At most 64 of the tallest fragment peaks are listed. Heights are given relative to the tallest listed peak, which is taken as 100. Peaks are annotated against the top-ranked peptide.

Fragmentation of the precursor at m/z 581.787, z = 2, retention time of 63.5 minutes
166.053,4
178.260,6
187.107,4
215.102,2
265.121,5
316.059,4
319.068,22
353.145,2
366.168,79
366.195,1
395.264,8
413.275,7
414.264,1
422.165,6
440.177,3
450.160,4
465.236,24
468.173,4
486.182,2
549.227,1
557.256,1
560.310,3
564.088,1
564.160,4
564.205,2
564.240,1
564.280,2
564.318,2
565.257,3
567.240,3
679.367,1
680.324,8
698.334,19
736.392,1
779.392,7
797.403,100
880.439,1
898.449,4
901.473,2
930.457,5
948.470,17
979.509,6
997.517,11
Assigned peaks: 797.403 (b8), 366.168 (y3), 465.236 (y4), 698.334 (b7), 948.470 (y9), 997.517 (b10), 680.324 (b7-H2O), 779.392 (b8-H2O), 413.275 (internal LVTV), 979.509 (b10-H2O), 930.457 (y9-H2O), 265.121 (y2), 898.449 (b9), 166.053 (y1), 187.107 (a2), 567.240 (b6-H2O), 560.310 (y5-H2O), 215.102 (b2), 736.392 (y7), 880.439 (b9-H2O), 679.367 (y6)
Possible sequences:
1) DVPDGTLVTVM[Oxidation] (firm)
Formula: C49H83N11O19S | Share of listed intensity explained: 79% | Bonds covered: 7 of 10 | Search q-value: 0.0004 | Protein's organism: Homo sapiens | Order not fixed by the main ion series: D1-V2, P3-D4, T6-L7

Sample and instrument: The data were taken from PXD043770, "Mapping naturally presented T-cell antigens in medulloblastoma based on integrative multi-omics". Source organism: Homo sapiens. Proteolytic digestion was not part of the sample preparation. Data were collected with CID fragmentation on Orbitrap Fusion Lumos.